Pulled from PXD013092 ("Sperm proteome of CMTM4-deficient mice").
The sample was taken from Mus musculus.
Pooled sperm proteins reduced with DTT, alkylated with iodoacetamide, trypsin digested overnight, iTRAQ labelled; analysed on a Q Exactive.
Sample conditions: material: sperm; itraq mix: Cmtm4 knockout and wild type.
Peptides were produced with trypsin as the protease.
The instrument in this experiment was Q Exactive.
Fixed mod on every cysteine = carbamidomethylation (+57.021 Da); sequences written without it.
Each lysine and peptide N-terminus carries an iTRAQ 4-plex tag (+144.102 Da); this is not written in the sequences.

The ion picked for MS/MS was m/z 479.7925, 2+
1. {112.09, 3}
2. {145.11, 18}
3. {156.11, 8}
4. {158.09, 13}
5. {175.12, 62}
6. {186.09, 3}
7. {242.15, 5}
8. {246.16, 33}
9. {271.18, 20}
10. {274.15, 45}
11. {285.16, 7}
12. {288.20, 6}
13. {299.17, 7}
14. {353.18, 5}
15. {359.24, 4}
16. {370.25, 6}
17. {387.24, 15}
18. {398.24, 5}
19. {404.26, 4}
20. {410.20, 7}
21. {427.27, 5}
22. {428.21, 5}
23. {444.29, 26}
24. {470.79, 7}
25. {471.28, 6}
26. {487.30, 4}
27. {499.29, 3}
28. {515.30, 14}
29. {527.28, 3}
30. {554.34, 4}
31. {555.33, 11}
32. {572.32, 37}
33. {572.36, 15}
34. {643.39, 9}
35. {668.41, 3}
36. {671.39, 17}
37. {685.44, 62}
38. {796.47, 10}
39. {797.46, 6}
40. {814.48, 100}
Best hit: ELQGVLR (prob. 99%)
Chemical formula: C39[13C]3H75N12[15N]O12; Calculated monoisotopic mass: 957.5729 Da; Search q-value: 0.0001; Protein: Dipeptidase 3 (Dpep3, Q9DA79); Protein's organism: Mus musculus
Fragment ions: 685.44 = y6; 175.12 = y1; 274.15 = b1; 572.32 = b4; 246.16 = a1; 444.29 = y4; 271.18 = y2-NH3; 145.11 = intact tag; 671.39 = b5; 572.36 = y5; 387.24 = b2; 515.30 = b3; 158.09 = y1-NH3; 555.33 = y5-NH3; 643.39 = a5; 285.16 = internal QGV; 470.79 = parent-H2O²⁺; 299.17 = internal LQG; 288.20 = y2; 370.25 = y3-NH3; 471.28 = parent-NH3²⁺; 242.15 = internal LQ; 427.27 = y4-NH3; 398.24 = internal LQGV; 487.30 = a3; 359.24 = a2; 186.09 = internal QG; 112.09 = imm. R-NH3; 668.41 = y6-NH3